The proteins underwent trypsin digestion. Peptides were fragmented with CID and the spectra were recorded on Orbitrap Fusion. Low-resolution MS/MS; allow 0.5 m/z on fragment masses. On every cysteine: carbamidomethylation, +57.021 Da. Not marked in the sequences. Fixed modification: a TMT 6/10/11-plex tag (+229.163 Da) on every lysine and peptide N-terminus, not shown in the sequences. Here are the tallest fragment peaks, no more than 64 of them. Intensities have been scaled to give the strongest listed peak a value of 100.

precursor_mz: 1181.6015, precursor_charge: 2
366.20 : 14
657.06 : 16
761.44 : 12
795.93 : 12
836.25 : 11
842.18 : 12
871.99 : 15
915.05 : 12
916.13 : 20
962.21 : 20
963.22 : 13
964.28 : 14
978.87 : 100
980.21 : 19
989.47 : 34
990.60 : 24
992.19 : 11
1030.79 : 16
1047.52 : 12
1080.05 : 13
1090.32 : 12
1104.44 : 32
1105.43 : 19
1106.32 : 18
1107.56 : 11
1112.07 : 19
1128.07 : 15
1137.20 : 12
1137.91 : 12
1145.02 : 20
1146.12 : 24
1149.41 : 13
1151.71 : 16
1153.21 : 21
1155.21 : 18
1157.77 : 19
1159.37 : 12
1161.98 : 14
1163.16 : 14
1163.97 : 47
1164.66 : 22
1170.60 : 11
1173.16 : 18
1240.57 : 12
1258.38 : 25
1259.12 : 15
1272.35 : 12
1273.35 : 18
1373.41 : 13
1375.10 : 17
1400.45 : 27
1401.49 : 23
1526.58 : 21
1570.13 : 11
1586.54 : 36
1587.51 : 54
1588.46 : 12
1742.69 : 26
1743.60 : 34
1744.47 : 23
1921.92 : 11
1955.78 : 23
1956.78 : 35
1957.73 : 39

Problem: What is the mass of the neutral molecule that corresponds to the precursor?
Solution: 2361.188 Da = 2 × (m/z − 1.00728).

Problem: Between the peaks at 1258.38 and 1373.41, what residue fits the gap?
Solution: Taking the difference yields 115.03, in agreement with aspartate (D), residue mass 115.03.

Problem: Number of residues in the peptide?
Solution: Residue count: 19.

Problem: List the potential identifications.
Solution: ALEAFDLDPAQWGVNVQPY (99%)

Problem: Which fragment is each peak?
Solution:
761.44 b5
962.21 y8
963.22 y8 13C
989.47 b7
990.60 b7 13C
1090.32 y9
1104.44 b8
1105.43 b8 13C
1258.38 y11
1272.35 b10
1373.41 y12
1400.45 b11
1401.49 b11 13C
1586.54 b12
1742.69 b14
1743.60 b14 13C
1955.78 b16

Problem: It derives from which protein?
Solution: Serine hydroxymethyltransferase, mitochondrial (Shmt2, Q9CZN7), residues 123 to 141.

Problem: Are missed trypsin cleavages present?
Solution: There are none.

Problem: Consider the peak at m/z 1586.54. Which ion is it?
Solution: It is b12 at m/z 1586.54: the first 12 residues (ALEAFDLDPAQW), charge 1+.

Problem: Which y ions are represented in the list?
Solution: y8, y9, y11 and y12.